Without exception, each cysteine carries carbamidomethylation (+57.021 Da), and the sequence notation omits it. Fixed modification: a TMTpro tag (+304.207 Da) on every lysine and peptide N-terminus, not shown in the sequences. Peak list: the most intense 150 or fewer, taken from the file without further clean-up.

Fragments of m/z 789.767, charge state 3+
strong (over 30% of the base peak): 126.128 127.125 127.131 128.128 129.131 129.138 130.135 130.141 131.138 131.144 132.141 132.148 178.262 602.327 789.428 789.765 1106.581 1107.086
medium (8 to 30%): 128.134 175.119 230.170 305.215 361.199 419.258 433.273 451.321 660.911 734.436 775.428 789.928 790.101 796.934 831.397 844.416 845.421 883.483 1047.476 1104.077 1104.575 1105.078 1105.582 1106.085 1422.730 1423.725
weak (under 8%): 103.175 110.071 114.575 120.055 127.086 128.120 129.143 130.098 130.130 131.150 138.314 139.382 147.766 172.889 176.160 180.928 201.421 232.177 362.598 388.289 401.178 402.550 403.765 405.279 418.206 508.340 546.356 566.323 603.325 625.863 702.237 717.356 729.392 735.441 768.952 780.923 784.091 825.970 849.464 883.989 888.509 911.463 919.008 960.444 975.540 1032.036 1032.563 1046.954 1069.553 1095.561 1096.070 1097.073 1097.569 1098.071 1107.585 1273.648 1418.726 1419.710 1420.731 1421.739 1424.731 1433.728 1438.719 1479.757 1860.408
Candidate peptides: {"QINDLKSENDALNER": 0.99}
Mods: only the fixed ones
Formula: C87[13C]14H169N25[15N]4O35
Theoretical neutral mass: 2366.2687 Da
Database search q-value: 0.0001
From protein: Microtubule-associated tumor suppressor 1 homolog (Mtus1, Q5HZI1)
Position in protein: 1038-1052
Observed mass: 2366.279 Da
Order not shown by the fragments: N3-D4
Annotated peaks: 126.128 reporter ion; 127.125 reporter ion; 127.131 reporter ion; 128.128 reporter ion; 128.134 reporter ion; 129.131 reporter ion; 129.138 reporter ion; 129.143 reporter ion; 130.130 reporter ion; 130.135 reporter ion; 130.141 reporter ion; 131.138 reporter ion; 131.144 reporter ion; 131.150 reporter ion; 132.141 reporter ion; 132.148 reporter ion; 175.119 y1; 305.215 cleaved tag; 401.178 y3-NH3; 405.279 a1; 418.206 y3; 433.273 b1; 546.356 b2; 602.327 y5; 603.325 y5 iso1; 660.911 b6²⁺; 717.356 y6; 768.952 b8²⁺; 775.428 b4; 784.091 precursor-NH3³⁺; 789.765 precursor³⁺; 790.101 precursor³⁺ iso1; 796.934 y11²⁺; 825.970 b9²⁺; 831.397 y7; 883.483 b10²⁺; 883.989 b10²⁺ iso1; 888.509 b5; 911.463 y13²⁺; 919.008 b11²⁺; 960.444 y8; 975.540 b12²⁺; 1032.563 b13²⁺; 1047.476 y9; 1097.073 b14²⁺; 1097.569 b14²⁺ iso1; 1098.071 b14²⁺ iso2; 1479.757 y10

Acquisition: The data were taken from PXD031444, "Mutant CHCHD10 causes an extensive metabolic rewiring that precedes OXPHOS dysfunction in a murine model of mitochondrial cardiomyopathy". The material is from Mus musculus. Sample details: material: heart. The digesting enzyme was trypsin. MS instrument: Orbitrap Fusion Lumos | fragmentation: HCD.